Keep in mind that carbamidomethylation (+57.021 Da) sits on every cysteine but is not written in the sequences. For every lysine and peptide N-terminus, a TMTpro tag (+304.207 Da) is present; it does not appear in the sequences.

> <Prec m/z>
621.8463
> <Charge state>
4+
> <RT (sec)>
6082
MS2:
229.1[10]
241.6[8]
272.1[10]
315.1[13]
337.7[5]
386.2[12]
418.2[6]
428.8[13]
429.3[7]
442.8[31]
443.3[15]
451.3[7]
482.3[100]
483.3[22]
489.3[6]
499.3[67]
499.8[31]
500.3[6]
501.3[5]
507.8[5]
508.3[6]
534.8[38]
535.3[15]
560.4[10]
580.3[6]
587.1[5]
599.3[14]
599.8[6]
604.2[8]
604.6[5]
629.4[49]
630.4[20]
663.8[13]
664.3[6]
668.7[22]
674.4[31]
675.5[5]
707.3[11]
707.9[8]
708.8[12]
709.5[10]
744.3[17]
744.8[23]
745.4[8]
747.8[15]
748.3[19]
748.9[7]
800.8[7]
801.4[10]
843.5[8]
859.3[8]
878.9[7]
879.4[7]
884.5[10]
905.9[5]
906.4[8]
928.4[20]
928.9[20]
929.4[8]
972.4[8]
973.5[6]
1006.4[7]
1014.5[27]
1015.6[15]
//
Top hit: IAAGGPILAEESVEDVFPLPR
Probability correct: 99%
Other contenders: none in contention
Elemental formula: C107[13C]7H183N25[15N]2O34; Mass error: -1.4 ppm; From protein: LexA repressor (lexA, A0ABY3WJ14); Species: Streptomyces formicae; Observed mass: 2483.356 Da
Labelled peaks:
| m/z | ion |
|---|---|
| 482.3 | y4 |
| 629.4 | y5 |
| 534.8 | b9^2+ |
| 674.4 | b5 |
| 442.8 | b7^2+ |
| 744.8 | y13^2+ |
| 483.3 | y4 isotope |
| 928.4 | b16^2+ |
| 630.4 | y5 isotope |
| 599.3 | b10^2+ or b4-18 |
| 663.8 | b11^2+ |
| 708.8 | y12^2+ |
| 707.3 | b12^2+ |
| 560.4 | b3 |
| 272.1 | y2 |
| 801.4 | y14^2+ |
| 884.5 | b7 |
| 843.5 | y7 |
| 972.4 | y8 |
| 906.4 | y16^2+ |
| 878.9 | b15^2+ |
| 418.2 | b1 |
| 489.3 | b2 |
| 973.5 | y8 isotope |
| 675.5 | b5 isotope |

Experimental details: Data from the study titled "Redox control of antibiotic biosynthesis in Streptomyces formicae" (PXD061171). Source species: Streptomyces formicae. Experimental condition: material: whole-cell biomass; medium: SFM agar; time: 5 days growth. Cleavage enzyme: trypsin. Mass spectrometer: Orbitrap Eclipse. Fragmentation method: CID. Expect fragment mass errors of up to 0.5 m/z.